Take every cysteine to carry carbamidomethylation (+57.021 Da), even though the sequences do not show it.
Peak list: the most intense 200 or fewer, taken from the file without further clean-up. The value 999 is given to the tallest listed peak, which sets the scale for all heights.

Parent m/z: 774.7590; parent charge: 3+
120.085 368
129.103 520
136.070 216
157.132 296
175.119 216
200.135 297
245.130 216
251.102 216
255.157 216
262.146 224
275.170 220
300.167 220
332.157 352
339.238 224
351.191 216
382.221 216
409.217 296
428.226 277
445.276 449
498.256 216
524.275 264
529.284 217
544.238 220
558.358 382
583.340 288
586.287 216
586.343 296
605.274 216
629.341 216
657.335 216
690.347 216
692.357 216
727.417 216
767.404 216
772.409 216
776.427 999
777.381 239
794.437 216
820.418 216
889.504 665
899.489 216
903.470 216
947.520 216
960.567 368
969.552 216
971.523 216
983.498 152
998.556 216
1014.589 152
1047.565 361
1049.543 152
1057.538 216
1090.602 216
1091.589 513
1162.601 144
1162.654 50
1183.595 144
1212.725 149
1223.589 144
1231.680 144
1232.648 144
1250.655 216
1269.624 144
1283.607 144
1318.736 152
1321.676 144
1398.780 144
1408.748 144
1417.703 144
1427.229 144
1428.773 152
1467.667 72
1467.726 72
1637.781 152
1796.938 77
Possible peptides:
1. GKNIFFSPVGIAMALSMLAVGAK: very likely
Modifications: none
Theoretical neutral mass: 2321.2640 Da
Explained intensity: 34%
Cleavages seen: 10 of 22
Measured neutral mass: 2321.255 Da
Order taken from the database: G1-N3, I4-G10, S16-M17, A19-V20, G21-K23
Assigned peaks: 776.43 [y8]; 889.50 [y9]; 129.10 [y1-H2O]; 1091.59 [y11]; 445.28 [y5]; 558.36 [y6]; 960.57 [y10]; 1047.57 [b10]; 332.16 [FSP internal]; 524.28 [b10++]; 777.38 [b7-NH3]; 275.17 [y3]; 300.17 [b3]; 690.35 [b6-NH3]; 1231.68 [b12]; 1162.65 [y12]

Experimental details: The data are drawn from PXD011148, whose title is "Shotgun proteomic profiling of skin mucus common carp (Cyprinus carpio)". The sample derives from Cyprinus carpio. The sample: material: skin mucus; treatment: Ichthyophthirius multifiliis exposure by cohabitation; time: 1 day post-exposure; group: exposed 1 day. Protein cleavage by trypsin. MS used: TripleTOF 5600.